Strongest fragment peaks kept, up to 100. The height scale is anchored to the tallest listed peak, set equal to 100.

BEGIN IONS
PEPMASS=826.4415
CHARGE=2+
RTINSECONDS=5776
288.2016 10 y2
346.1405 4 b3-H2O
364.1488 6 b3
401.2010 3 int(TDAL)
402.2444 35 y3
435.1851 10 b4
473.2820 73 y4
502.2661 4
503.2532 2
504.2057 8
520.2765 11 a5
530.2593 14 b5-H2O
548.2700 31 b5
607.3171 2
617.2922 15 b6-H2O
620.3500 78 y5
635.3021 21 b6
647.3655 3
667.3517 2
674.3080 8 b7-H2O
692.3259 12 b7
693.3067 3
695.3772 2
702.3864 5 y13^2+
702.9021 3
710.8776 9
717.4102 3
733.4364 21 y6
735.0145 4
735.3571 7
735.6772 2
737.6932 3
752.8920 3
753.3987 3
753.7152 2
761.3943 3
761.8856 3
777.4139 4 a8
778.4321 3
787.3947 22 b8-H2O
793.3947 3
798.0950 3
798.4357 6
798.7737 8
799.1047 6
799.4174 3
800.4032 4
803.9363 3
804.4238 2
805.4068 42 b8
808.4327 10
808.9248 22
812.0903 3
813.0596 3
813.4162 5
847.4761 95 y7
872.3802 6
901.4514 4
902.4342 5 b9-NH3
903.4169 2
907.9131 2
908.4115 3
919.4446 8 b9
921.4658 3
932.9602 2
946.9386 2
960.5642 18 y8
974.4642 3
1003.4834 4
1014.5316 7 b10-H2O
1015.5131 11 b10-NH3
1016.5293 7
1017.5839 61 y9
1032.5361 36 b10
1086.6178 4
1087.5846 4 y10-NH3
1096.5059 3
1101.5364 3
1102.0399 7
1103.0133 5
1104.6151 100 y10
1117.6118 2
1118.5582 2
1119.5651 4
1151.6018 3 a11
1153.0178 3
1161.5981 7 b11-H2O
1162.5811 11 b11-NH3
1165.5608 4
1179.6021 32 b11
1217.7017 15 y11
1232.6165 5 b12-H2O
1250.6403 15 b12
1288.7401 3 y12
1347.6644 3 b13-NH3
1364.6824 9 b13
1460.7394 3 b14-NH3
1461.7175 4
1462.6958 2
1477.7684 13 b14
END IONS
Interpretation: FTDALSGINLFANIR (0.99)
Mods: none; Molecular formula: C75H118N20O22; Precursor error: -2.7 ppm; Intensity explained: 79%; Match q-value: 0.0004

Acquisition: Digested with trypsin. Acquisition details: instrument LTQ Orbitrap Velos, fragmentation CID.